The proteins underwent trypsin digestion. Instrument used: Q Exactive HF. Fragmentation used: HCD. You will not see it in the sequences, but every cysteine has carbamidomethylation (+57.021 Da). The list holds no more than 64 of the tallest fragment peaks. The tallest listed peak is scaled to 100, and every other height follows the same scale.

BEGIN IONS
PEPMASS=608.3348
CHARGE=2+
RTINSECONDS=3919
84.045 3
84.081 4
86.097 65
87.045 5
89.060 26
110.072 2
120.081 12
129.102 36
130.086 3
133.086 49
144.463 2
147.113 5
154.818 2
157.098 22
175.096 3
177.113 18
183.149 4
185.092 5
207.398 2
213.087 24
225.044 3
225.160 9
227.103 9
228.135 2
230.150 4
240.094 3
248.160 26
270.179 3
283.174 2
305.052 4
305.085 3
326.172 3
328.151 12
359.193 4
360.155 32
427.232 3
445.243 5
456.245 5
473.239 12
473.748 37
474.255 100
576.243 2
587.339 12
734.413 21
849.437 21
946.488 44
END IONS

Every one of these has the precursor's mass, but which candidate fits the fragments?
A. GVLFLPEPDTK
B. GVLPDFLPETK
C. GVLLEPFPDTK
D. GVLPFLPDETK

B, GVLPDFLPETK. b and y ions matched: 6 for A, 10 for B, 6 for C and 7 for D.

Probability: 99%
Peak identities: immonium E-H2O 84.05; immonium K-NH3 84.08; immonium L/I 86.10; immonium F 120.08; a2 129.10; y1-NH3 130.09; y1 147.11; b2 157.10; int(PD-CO) 185.09; int(PD) 213.09; int(PE) 227.10; y2-H2O 230.15; y2 248.16; b3 270.18; int(LPD) 326.17; int(PET) 328.15; y3-H2O 359.19; int(PDF) 360.16; y4-H2O 456.25; int(LPDF) 473.24; y8++ 473.75; y4 474.26; y5 587.34; y6 734.41; y7 849.44; y8 946.49